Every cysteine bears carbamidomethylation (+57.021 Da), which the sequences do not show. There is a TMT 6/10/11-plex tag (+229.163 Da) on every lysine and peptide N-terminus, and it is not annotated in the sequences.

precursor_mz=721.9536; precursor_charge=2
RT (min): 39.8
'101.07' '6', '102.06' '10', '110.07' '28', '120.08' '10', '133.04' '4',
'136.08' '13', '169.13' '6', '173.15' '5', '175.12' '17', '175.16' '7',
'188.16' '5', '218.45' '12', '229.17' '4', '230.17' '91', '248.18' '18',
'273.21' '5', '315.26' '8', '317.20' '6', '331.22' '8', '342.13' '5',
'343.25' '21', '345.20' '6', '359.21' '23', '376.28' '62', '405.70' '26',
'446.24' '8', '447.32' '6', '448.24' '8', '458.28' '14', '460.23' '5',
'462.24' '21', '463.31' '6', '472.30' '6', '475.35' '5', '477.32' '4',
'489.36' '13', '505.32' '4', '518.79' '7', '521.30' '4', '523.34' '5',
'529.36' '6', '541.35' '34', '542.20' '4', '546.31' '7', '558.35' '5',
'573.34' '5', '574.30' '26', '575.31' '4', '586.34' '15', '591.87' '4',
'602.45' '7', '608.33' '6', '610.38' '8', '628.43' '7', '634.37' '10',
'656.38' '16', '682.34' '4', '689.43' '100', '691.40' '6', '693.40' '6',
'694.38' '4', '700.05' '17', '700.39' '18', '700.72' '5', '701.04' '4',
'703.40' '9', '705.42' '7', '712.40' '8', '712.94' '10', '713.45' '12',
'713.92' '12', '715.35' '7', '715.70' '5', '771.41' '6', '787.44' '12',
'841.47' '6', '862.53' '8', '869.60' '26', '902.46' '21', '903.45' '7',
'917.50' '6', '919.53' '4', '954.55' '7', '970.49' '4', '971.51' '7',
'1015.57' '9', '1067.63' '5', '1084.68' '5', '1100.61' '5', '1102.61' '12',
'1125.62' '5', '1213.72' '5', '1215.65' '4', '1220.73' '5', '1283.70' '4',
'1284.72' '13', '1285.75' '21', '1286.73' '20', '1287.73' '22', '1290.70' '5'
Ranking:
1. ESQPGLLLK | confident, 98%
Modified residues: only the fixed ones
Elemental formula: C60[13C]8H117N13[15N]2O18
Theoretical neutral mass: 1441.8910 Da
Error: +1.1 ppm
Intensity explained: 28%
Cleavages seen: 6 of 8
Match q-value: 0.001
Species: Rattus norvegicus
Neutral mass: 1441.893 Da
Order taken from the database: P4-L6
Marked peaks: 101.07 = imm Q, 102.06 = imm E, 230.17 = tag ion, 331.22 = a1+, 359.21 = b1+, 376.28 = y1+, 446.24 = b2+, 489.36 = y2+, 546.31 = a3+, 574.30 = b3+, 602.45 = y3+, 712.94 = p-H2O++, 713.45 = p-NH3++, 841.47 = b6+, 869.60 = y6+, 954.55 = b7+, 1067.63 = b8+, 1084.68 = y8+
Another precursor seems to contribute: VTVVCEPEDYGAVAAEM(+15.99)QGSGNK [z=4] - 529.36 = b3+, 628.43 = b4+, 634.37 = y4+, 691.40 = y5+, 917.50 = b6+

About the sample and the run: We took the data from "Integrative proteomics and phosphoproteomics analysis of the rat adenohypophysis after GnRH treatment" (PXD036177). Taxon: Rattus norvegicus. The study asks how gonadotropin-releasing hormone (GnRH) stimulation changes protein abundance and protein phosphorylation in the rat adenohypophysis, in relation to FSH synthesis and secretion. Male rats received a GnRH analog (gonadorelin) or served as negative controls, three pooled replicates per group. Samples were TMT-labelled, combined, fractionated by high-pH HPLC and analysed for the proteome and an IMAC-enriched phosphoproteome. Experimental condition: material: adenohypophysis; multiplexed conditions: negative control and GnRH (gonadorelin) treated. Enzyme: trypsin. Fragment spectra were generated by HCD and measured on Q Exactive HF.